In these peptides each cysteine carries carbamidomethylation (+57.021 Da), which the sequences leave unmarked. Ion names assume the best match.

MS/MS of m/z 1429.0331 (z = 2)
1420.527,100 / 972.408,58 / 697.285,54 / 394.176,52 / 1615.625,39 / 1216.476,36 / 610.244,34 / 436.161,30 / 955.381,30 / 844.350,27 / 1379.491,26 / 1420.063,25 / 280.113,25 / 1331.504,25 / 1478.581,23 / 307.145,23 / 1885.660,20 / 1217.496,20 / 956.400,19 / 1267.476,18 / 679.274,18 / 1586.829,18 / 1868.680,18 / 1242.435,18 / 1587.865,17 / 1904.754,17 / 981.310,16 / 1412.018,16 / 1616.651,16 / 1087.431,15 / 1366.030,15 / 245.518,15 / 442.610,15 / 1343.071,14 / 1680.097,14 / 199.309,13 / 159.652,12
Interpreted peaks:
mz,ion
307.145,y2 +CK
394.176,y3 +S
610.244,y5 +SE
697.285,y6 +S
844.350,y7 +F
972.408,y8 +Q
1087.431,y9 +D
1216.476,y10 +E
1331.504,y11 +D
1478.581,y12 +F
1615.625,y13 +H
436.161,b3 +CFQ
1242.435,b9
1379.491,b10 +H
1885.660,b14
679.274,y6-H2O
955.381,y8-NH3
280.113,a2
1420.527,precursor-NH3++
Proposed sequence: CFQCDENKCHFDEDQFSSESCK (99%)
Mods: only the fixed ones; Formula: C115H165N33O45S4; Calculated monoisotopic mass: 2856.0520 Da; Precursor mass error: -0.1 ppm; Share of listed intensity explained: 69%; Measured neutral mass: 2856.052 Da

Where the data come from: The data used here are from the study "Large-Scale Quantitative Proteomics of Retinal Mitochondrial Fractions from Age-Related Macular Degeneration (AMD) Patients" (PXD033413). Species: Homo sapiens. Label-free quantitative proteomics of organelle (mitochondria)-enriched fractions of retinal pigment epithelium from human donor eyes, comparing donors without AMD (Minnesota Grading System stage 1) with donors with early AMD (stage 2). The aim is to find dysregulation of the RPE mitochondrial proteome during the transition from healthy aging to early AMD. Protein cleavage by trypsin. Which instrument? Orbitrap Fusion Lumos.